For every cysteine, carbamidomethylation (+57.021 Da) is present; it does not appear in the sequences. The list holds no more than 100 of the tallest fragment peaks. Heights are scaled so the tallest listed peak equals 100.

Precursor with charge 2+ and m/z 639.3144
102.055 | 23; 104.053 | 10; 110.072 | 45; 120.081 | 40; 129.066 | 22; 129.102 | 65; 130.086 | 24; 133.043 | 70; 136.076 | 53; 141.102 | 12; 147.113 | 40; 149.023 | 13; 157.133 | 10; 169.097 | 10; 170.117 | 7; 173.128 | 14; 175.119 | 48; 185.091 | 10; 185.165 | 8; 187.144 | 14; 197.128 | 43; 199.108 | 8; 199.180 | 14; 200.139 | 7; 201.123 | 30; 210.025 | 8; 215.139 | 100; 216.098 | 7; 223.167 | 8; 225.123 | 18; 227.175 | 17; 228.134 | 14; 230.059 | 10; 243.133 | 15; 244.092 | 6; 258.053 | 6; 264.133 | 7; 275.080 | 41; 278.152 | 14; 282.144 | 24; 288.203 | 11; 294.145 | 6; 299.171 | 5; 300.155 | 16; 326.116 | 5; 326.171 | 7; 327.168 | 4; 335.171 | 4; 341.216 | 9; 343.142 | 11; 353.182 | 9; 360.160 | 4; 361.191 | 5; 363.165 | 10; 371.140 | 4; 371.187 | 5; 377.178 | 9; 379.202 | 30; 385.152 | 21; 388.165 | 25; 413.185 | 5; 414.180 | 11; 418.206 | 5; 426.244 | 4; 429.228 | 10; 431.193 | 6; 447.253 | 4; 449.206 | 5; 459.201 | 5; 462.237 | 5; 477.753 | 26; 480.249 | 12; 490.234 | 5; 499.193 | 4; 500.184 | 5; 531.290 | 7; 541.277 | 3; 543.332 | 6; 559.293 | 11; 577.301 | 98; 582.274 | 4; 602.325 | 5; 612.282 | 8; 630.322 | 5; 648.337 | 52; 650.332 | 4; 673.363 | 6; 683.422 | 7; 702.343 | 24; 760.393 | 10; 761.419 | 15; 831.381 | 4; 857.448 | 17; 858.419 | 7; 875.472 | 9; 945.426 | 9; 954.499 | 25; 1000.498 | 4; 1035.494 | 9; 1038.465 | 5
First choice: EICNLAPTTMK
Certainty: 0.99
Modified residues: only the fixed ones
Molecular formula: C53H92N14O18S2
Fragment ions: 147.113 (y1), 278.152 (y2), 379.202 (y3), 480.249 (y4), 577.301 (y5), 648.337 (y6), 761.419 (y7), 875.472 (y8), 1035.494 (y9), 243.133 (b2), 129.102 (y1-H2O), 130.086 (y1-NH3), 361.191 (y3-H2O), 462.237 (y4-H2O), 559.293 (y5-H2O), 857.448 (y8-H2O), 429.228 (y8-H2O++), 225.123 (b2-H2O), 385.152 (b3-H2O), 499.193 (b4-H2O), 500.184 (b4-NH3), 612.282 (b5-H2O), 102.055 (a1), 215.139 (a2), 282.144 (internal PTT-H2O), 299.171 (internal NLA), 300.155 (internal PTT), 388.165 (internal ICN), 431.193 (internal PTTM), 459.201 (internal CNLA), 104.053 (imm. M), 133.043 (imm. C(cam))
Likely also present: MSINEPLDSDR (2+), giving 175.119 (y1), 377.178 (y3), 702.343 (y6), 831.381 (y7), 945.426 (y8)

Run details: The sample was prepared from Schistosoma mansoni. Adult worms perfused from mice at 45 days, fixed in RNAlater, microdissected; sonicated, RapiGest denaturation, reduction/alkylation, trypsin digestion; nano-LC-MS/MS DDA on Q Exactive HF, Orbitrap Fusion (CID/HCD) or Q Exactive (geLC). Experimental condition: material: male head; time: adult, 45 days after mouse infection; sex: male. Enzyme used for proteolysis: trypsin.